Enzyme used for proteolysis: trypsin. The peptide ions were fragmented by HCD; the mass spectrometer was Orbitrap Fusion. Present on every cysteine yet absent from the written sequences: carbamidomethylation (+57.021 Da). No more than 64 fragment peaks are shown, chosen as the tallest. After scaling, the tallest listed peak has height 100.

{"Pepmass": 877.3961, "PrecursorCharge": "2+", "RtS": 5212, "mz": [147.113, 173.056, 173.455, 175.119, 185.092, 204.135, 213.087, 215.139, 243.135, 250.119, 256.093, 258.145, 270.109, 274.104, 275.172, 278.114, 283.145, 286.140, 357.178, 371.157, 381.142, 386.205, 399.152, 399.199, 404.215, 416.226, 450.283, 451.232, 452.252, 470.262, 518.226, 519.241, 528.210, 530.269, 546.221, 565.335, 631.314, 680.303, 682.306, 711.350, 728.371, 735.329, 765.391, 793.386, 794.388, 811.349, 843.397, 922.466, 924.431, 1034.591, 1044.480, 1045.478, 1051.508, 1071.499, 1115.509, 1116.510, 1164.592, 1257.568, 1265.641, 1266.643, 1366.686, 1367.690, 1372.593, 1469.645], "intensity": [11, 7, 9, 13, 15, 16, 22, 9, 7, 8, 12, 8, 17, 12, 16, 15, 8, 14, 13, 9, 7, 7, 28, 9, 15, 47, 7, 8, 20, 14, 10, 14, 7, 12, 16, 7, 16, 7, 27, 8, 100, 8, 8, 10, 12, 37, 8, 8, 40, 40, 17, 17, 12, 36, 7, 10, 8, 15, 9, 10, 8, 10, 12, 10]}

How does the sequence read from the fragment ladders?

The precursor is at m/z 877.3961, its charge is 2+, and its neutral mass is 1752.778 Da.

Start at 19.018 (water plus a proton) and follow the y series from the C-terminus:
y1 147.113: +128.095 = K
y2 204.135: +57.022 = G
y3 275.172: +71.037 = A
y4 404.215: +129.043 = E
y5 519.241: +115.026 = D
y6 682.306: +163.065 = Y
y7 811.349: +129.043 = E
y8 924.431: +113.082 = L/I
y9 1071.499: +147.068 = F
y? 1257.568: +186.069 = perhaps W, or A + D, or E + G (order unknown)
y? 1372.593: +115.025 = D
y? 1469.645: +97.052 = P
Gap between the last y ion and the whole peptide (MH+): 284.14 = perhaps F + H, or Q + R (order unknown)

These steps get as far as <284.14>PD<186.069>FLEYDEAGK, leaving the gaps open. Each L may be isoleucine.

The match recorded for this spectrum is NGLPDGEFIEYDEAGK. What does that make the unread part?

284.14 Da is NGL, whose residues add up to 284.148.
186.069 Da is GE, whose residues add up to 186.064.
Calculated mass 1752.784 Da; observed 1752.778 Da.

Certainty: 0.99
Assignments: 147.113 y1, 204.135 y2, 258.145 y3-NH3, 270.109 int. PDG, 275.172 y3, 386.205 y4-H2O, 399.152 int. PDGE, 404.215 y4, 519.241 y5, 546.221 int. PDGEF, 682.306 y6, 735.329 y13++, 811.349 y7, 924.431 y8, 1071.499 y9, 1257.568 y11, 1372.593 y12, 1469.645 y13